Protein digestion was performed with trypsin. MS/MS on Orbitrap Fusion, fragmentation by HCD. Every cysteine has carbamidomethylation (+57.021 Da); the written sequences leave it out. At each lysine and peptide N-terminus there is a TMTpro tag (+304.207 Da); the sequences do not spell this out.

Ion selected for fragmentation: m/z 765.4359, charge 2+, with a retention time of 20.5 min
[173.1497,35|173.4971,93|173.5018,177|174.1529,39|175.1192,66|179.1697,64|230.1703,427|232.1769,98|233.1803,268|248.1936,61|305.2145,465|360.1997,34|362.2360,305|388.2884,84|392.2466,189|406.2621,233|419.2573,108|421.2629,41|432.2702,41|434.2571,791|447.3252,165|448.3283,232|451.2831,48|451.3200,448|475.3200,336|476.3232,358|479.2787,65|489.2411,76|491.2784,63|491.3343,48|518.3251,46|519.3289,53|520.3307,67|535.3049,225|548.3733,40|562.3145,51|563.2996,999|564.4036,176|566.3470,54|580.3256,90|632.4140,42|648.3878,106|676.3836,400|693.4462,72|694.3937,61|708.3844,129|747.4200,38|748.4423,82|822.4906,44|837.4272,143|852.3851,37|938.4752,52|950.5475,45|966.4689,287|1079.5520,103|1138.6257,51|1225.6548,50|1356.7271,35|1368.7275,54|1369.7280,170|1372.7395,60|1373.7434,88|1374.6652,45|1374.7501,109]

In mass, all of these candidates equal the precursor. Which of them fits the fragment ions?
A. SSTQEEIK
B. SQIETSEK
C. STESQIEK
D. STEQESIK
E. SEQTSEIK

A; SSTQEEIK.

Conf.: 99%
Matched peaks: 305.2145 cleaved tag, 392.2466 b1, 451.2831 a2, 451.3200 y1, 479.2787 b2, 562.3145 b3-H2O, 564.4036 y2, 580.3256 b3, 693.4462 y3, 708.3844 b4, 822.4906 y4, 837.4272 b5, 938.4752 a6, 950.5475 y5, 966.4689 b6, 1079.5520 b7, 1138.6257 y7